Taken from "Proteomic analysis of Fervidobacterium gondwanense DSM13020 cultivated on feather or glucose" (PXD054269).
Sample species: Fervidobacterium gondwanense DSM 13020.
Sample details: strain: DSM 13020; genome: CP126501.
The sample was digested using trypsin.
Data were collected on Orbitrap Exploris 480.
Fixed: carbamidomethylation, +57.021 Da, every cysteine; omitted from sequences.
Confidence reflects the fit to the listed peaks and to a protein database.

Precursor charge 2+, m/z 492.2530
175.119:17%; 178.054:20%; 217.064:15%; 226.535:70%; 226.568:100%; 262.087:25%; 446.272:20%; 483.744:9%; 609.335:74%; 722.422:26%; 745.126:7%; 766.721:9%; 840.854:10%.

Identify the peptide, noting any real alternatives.
M[Oxidation]NIYTVAR
Assignment confidence: high, 99%

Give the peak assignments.
175.119: y1 | 262.087: b2 | 446.272: y4 | 483.744: precursor-NH3++ | 609.335: y5 | 722.422: y6